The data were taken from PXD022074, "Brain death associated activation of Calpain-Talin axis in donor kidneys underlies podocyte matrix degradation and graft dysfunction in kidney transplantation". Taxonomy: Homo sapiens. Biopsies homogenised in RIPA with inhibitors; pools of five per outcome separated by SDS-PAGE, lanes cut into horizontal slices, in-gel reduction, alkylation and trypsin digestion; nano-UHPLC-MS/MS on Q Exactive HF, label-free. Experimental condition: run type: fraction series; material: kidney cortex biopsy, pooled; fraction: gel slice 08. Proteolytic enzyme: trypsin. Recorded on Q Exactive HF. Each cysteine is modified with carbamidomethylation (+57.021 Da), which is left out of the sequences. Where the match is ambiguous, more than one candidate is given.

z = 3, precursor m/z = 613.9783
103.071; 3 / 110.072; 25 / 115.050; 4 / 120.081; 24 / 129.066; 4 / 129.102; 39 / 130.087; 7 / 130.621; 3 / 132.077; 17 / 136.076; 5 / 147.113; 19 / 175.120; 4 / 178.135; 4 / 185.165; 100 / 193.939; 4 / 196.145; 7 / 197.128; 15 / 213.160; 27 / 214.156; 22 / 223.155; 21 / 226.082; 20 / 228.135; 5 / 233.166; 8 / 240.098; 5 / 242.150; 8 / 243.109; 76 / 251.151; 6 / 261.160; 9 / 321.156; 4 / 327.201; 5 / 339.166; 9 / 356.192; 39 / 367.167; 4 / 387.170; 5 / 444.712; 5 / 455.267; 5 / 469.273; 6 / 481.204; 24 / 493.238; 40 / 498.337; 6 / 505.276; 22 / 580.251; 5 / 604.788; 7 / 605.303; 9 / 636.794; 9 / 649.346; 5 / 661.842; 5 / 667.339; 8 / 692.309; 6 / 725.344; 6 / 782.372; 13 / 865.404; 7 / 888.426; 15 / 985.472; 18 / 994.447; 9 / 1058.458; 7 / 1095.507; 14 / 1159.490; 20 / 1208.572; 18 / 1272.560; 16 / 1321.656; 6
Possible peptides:
#1 VINQILTEM[+15.9949]DGM[+15.9949]STKK	almost certain, 99%
Modified residues: oxidation on M9 and oxidation on M12; Molecular formula: C76H134N20O28S2; Bond coverage: 9 of 15; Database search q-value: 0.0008; Source protein: Transitional endoplasmic reticulum ATPase (VCP, P55072); Organism: Homo sapiens; Measured neutral mass: 1838.913 Da
Peak annotations:
mz,ion
147.113,y1+
667.339,y6+
782.372,y7+
1058.458,y9+
1159.490,y10+
580.251,y10++
1272.560,y11+
636.794,y11++
213.160,b2+
327.201,b3+
455.267,b4+
129.102,y1-H2O+
130.087,y1-NH3+
649.346,y6-H2O+
865.404,y8-CH4SO+
994.447,y9-CH4SO+
185.165,a2+
356.192,internal-INQ